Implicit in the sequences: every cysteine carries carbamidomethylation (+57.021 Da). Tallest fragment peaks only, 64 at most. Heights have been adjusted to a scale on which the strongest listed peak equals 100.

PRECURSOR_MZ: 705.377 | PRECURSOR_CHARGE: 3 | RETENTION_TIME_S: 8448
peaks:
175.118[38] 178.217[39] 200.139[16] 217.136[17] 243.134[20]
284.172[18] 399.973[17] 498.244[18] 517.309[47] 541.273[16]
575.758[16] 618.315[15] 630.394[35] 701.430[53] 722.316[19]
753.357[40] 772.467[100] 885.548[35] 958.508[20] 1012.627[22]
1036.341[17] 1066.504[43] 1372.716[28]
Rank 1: TSHNLAELEAYLAALTQLR
Conf.: 99%
Modified residues: none
Explained intensity: 62%
Bond coverage: 9 of 18
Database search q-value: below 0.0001
Source protein: Hormone-sensitive lipase (LIPE, Q05469)
Location: 405-423
Measured neutral mass: 2113.109 Da
Residues the ladder does not order: T1-E7, L8-E9, T16-L18
Identified fragments:
| m/z | ion |
|---|---|
| 175.118 | y(1) |
| 243.134 | int EL |
| 498.244 | b(9)(2+) |
| 517.309 | y(4) |
| 630.394 | y(5) |
| 701.430 | y(6) |
| 753.357 | b(7) |
| 772.467 | y(7) |
| 885.548 | y(8) |
| 1066.504 | b(10) |

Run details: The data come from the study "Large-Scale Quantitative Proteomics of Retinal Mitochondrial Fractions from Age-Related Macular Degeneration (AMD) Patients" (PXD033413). The sample was prepared from Homo sapiens. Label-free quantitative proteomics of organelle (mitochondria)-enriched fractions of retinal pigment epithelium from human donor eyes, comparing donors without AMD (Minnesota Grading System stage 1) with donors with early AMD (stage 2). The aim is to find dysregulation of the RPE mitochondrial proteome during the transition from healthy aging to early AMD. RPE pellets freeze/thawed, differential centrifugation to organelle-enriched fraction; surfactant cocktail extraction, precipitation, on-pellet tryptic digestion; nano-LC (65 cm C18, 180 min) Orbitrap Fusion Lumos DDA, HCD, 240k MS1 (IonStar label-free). Recorded for this sample: material: retinal pigment epithelium, organelle-enriched fraction; clinical group: early AMD (Minnesota Grading System stage 2). Protease for the digest: trypsin. The measurements were made on Orbitrap Fusion Lumos.